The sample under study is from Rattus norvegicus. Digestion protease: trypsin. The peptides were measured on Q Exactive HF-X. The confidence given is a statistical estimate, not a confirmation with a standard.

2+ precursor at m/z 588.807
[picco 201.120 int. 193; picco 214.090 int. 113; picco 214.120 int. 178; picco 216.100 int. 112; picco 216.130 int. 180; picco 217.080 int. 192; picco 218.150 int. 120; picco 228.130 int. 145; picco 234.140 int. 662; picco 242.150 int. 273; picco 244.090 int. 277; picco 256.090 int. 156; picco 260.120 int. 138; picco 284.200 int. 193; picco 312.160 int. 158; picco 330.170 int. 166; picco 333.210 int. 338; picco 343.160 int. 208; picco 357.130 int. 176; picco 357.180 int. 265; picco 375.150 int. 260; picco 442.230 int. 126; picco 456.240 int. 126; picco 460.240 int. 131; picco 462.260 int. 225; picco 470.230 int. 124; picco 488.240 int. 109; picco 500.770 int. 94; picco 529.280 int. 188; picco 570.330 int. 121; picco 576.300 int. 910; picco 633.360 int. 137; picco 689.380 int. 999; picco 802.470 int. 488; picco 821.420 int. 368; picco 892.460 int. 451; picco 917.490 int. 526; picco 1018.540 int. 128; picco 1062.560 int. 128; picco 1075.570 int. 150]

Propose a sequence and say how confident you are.
TGTDLINEVSK
P(correct): 0.99

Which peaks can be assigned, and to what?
{"333.210": "y3", "462.260": "y4", "576.300": "y5", "689.380": "y6", "802.470": "y7", "917.490": "y8", "1018.540": "y9", "1075.570": "y10", "260.120": "b3", "375.150": "b4", "488.240": "b5", "216.130": "y2-18", "500.770": "y9-18(2+)", "529.280": "y10-18(2+)", "470.230": "b5-18", "460.240": "a5", "217.080": "int(TD)", "244.090": "int(NE)", "343.160": "int(NEV)"}

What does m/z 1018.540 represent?
That peak, m/z 1018.540, is y9: the last 9 residues (TDLINEVSK), charge 1+.

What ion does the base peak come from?
That peak, m/z 689.380, is y6: the last 6 residues (INEVSK), charge 1+.

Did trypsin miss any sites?
No missed cleavages.

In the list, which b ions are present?
b3, b4 and b5.